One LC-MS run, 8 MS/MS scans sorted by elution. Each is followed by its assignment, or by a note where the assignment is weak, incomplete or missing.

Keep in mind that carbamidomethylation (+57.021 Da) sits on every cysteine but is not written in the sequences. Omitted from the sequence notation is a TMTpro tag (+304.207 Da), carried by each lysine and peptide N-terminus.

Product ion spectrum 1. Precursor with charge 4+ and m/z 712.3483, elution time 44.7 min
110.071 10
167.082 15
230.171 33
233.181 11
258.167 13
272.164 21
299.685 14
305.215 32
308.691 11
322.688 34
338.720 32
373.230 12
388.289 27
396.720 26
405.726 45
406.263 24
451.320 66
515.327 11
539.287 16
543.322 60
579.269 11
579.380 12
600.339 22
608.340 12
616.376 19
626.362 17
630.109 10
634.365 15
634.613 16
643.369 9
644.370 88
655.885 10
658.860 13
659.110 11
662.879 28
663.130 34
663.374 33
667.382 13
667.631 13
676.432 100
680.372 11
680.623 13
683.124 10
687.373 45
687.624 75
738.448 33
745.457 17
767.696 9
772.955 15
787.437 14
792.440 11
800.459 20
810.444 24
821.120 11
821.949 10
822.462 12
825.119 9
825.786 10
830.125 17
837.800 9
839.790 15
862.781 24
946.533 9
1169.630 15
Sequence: THTPS(ph)PTS(ph)PKSNS(ph)PQK
Certainty: 95%
PTMs: phosphorylation on S5, phosphorylation on S8 and phosphorylation on S13
Chemical formula: C95[13C]21H194N25[15N]6O44P3
Share of listed intensity explained: 48%
Protein: Adenylyl cyclase-associated protein 2 (Cap2, Q9CYT6)
Measured neutral mass: 2845.364 Da
Residues whose order the peaks leave open: P4-S8, P9-S13
Annotated peaks: y3 at 676.432, b3 at 644.370, y1 at 451.320, b2 at 543.322, b5-H3PO4++ at 405.726, b3++ at 322.688, y8-H3PO4++ at 738.448, y3++ at 338.720, whole tag at 305.215, b5-H3PO4 at 810.444, b1 at 406.263, b2++ at 272.164, a3 at 616.376, b3-H2O at 626.362, y4-H3PO4 at 745.457, y8++ at 787.437, y4-H3PO4++ at 373.230, y2 at 579.380, a2 at 515.327, Imm-H at 110.071, y9-H3PO4++ at 821.949, y6-H3PO4 at 946.533

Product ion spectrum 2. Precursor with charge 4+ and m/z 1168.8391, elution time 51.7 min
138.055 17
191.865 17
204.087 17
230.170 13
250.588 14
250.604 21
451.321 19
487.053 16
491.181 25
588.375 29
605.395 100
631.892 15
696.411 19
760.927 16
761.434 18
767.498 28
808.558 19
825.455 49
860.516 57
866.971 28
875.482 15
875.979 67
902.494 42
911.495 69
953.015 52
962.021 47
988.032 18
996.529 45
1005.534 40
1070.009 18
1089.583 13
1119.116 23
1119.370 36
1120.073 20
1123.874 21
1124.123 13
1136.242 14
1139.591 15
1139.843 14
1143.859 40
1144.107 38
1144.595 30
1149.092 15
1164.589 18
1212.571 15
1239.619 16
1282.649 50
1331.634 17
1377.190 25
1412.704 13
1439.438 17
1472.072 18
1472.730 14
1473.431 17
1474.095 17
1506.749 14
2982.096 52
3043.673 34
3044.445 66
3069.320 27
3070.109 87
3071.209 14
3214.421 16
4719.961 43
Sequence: AKPAAQSEEETATSPAAS(ph)PTPQ(deam)SAERSPSQEPSAPGK picked at isotope +1
Certainty: 20%
Runners-up: AKPAAQSEEETATSPAAS(ph)PTPQSAERSPSQ(deam)EPSAPGK picked at isotope +1, probability 20%; AKPAAQSEEETATSPAASPTPQSAERS(ph)PSQEPSAPGK picked at isotope +2, probability 15%; AKPAAQSEEETATSPAAS(ph)PTPQSAERSPSQEPSAPGK picked at isotope +2, probability 15%; other, probability 30%
Measured neutral mass: 4671.327 Da (M+1 peak)
Annotated peaks (first sequence): y3 at 605.395, b12++ at 911.495, b11++ at 875.979, y6 at 860.516, b13-H2O++ at 953.015, y23-H3PO4++ at 1282.649, b10++ at 825.455, b13++ at 962.021, b14-H2O++ at 996.529, b12-H2O++ at 902.494, b14++ at 1005.534, b6++ at 588.375, b11-H2O++ at 866.971, y19-NH3++ at 1120.073, b8++ at 696.411, b2 at 808.558, y1 at 451.321, b9++ isotope at 761.434, y23++ at 1331.634, b9++ at 760.927, b7++ at 631.892, b16++ at 1089.583

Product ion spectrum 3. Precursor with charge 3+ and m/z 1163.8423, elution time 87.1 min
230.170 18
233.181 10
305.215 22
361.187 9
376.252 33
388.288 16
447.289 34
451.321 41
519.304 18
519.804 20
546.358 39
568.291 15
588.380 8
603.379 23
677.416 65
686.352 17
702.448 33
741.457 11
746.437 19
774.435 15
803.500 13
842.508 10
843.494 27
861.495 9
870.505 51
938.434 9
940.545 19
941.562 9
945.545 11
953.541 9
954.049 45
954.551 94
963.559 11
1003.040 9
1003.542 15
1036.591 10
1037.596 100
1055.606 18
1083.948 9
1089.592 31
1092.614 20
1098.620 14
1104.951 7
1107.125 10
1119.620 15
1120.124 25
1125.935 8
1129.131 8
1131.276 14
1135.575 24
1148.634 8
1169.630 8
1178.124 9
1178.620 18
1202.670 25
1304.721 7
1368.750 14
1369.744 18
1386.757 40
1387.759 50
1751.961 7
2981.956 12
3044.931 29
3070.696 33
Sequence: SM(ox)FPS(ph)CEGTAQPLDNSMGDSDCLHK picked at isotope +1
Certainty: 40%
Runners-up: SM(ox)FPS(ph)CEGTAQPLDN(deam)SMGDSDCLHK, probability 10%; other, probability 50%
Measured neutral mass: 3488.505 Da (M+1 peak)
Annotated peaks (first sequence): y1 at 451.321, whole tag at 305.215, b3 at 686.352, y4 at 861.495, y14-NH3++ at 938.434, y2 at 588.380

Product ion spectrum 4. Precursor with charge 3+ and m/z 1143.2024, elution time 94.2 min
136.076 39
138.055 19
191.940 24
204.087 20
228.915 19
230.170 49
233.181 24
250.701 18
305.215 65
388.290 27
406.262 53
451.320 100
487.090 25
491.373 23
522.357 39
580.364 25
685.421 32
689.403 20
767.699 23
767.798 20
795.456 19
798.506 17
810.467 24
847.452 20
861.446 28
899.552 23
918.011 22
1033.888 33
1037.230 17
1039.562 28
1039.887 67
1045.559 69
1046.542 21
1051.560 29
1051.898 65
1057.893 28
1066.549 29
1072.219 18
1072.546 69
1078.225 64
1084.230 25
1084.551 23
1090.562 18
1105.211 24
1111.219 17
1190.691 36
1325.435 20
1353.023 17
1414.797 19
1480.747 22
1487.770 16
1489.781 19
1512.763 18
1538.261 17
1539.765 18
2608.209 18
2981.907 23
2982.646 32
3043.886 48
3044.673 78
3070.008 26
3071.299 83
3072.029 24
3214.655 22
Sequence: TSS(ph)ESIYS(ph)RPGSSIPGS(ph)PGHTIYAK
Certainty: 20%
Runners-up: TS(ph)SESIYS(ph)RPGSSIPGS(ph)PGHTIYAK, probability 15%; TSS(ph)ESIYSRPGS(ph)SIPGS(ph)PGHTIYAK, probability 10%; TSSES(ph)IYS(ph)RPGSSIPGS(ph)PGHTIYAK, probability 10%; other, probability 45%
Measured neutral mass: 3426.585 Da
Annotated peaks (first sequence): y1 at 451.320, whole tag at 305.215, b1 at 406.262, y2 at 522.357, Imm-Y at 136.076, y8 at 1190.691, y3 at 685.421, y5 at 899.552, y4 at 798.506

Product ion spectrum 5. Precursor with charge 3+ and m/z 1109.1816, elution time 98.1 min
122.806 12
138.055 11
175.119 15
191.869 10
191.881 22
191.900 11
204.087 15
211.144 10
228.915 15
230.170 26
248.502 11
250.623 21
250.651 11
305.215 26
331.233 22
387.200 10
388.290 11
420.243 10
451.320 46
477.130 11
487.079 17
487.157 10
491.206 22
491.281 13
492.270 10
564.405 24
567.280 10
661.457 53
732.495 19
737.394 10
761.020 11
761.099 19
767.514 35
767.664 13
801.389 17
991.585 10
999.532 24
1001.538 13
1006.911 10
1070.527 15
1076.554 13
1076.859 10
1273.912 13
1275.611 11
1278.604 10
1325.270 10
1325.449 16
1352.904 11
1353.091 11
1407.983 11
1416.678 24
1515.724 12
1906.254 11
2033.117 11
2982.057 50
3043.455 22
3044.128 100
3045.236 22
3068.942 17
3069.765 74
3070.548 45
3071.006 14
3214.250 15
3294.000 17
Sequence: DM(ox)PHPLAGS(ph)SSEEAVGGDSTPSPDLLMAR picked at isotope +1
Certainty: 30%
Runners-up: DM(ox)PHPLAGSS(ph)SEEAVGGDSTPSPDLLMAR picked at isotope +1, probability 25%; DM(ox)PHPLAGSSS(ph)EEAVGGDSTPSPDLLMAR picked at isotope +1, probability 20%; other, probability 25%
Measured neutral mass: 3324.523 Da (M+1 peak)
Annotated peaks (first sequence): whole tag at 305.215, y14 at 1416.678, y9 at 999.532, b4 at 801.389, y1 at 175.119, b1 at 420.243, b4-CH4SO at 737.394, b2 at 567.280

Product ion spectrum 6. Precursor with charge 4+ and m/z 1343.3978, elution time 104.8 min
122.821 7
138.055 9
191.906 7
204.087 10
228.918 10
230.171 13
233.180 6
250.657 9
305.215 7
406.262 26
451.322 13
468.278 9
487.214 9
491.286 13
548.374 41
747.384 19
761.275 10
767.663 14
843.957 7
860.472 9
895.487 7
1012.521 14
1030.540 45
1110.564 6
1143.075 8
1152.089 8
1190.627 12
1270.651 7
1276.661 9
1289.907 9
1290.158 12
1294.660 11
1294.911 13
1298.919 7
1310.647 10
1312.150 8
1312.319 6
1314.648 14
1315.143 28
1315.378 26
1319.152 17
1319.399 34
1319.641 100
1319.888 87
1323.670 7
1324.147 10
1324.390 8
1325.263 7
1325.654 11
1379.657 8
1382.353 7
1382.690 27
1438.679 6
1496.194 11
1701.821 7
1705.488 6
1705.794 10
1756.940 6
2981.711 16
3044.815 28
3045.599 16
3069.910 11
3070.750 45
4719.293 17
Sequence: TPEDIST(ph)PPEGT(ph)KPCLQTPVTSERGS(ph)PIVQEPEEASEPK
Certainty: 20%
Runners-up: TPEDIST(ph)PPEGTKPCLQT(ph)PVTSERGS(ph)PIVQEPEEASEPK, probability 20%; TPEDIS(ph)TPPEGT(ph)KPCLQTPVTSERGS(ph)PIVQEPEEASEPK, probability 10%; TPEDIS(ph)TPPEGTKPCLQT(ph)PVTSERGS(ph)PIVQEPEEASEPK, probability 10%; other, probability 40%
Measured neutral mass: 5369.562 Da
Annotated peaks (first sequence): b7-H3PO4 at 1030.540, y2 at 548.374, y31+++ at 1382.690, b1 at 406.262, b4 at 747.384, b13-H3PO4++ at 1012.521, y1 at 451.322, y8 at 1190.627, y21++ at 1325.654, y21-H3PO4++ at 1276.661, b5 at 860.472, b18-H3PO4++ at 1312.150, whole tag at 305.215, y13 at 1756.940

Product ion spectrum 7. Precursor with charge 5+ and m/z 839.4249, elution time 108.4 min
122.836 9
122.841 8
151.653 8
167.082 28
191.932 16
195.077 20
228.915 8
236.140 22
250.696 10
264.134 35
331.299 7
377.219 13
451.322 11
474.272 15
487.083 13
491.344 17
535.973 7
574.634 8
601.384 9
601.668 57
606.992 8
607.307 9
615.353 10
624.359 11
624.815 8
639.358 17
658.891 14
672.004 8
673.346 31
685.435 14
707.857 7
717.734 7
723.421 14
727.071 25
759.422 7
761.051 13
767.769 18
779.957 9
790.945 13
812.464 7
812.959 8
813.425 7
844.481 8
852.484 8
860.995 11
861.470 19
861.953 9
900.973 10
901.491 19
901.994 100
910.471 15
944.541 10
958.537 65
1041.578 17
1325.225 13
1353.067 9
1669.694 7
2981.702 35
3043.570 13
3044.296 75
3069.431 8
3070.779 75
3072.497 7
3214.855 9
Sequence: VKEVHDELEDLPS(ph)PPPPLS(ph)PPPTTS(ph)PHK
Certainty: 80%
Runners-up: VKEVHDELEDLPS(ph)PPPPLS(ph)PPPTT(ph)SPHK, probability 10%; VKEVHDELEDLPS(ph)PPPPLS(ph)PPPT(ph)TSPHK, probability 5%
Protein: Gephyrin (Gphn, Q8BUV3)
Measured neutral mass: 4192.088 Da
Annotated peaks (first sequence): b10++ at 901.994, b11++ at 958.537, b10+++ at 601.668, y9++ at 673.346, b11+++ at 639.358, b13-H3PO4++ at 1041.578, b6++ at 658.891, y3 at 685.435, b7++ at 723.421, y1 at 451.322, y9-H3PO4++ at 624.359, y13+++ at 607.307, b5++ at 601.384, b8++ at 779.957, b9++ at 844.481, y15+++ at 672.004, y8++ at 624.815, y10-H3PO4++ at 707.857

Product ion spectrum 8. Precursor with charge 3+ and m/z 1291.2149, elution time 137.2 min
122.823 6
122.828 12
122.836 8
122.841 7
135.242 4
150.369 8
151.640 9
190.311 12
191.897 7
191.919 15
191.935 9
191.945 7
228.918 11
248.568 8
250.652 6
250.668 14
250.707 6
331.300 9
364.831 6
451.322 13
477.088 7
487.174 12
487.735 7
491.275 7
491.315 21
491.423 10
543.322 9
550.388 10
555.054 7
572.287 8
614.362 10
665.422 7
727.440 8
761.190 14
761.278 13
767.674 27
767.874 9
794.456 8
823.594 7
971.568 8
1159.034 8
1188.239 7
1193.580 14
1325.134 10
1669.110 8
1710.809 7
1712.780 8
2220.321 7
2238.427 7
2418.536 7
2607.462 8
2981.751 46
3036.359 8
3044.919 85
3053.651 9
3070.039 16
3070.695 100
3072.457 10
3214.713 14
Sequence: THALMLYFS(ph)GEQS(ph)DDDISS(ph)PSDHEDVK
Certainty: 10%
Runners-up: THALMLY(ph)FS(ph)GEQSDDDISS(ph)PSDHEDVK, probability 10%; THALMLYFS(ph)GEQS(ph)DDDISSPS(ph)DHEDVK, probability 5%; THALMLY(ph)FSGEQS(ph)DDDISS(ph)PSDHEDVK, probability 5%; other, probability 70%
Measured neutral mass: 3870.623 Da
Annotated peaks (first sequence): y1 at 451.322, y2 at 550.388, b3 at 614.362, b2 at 543.322, b4 at 727.440, b6 at 971.568, y4 at 794.456, y12 at 1712.780, y3 at 665.422

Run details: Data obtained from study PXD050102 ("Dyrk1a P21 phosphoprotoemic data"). Sample origin: Mus musculus. enzyme=trypsin. Which instrument and fragmentation? Orbitrap Fusion and HCD.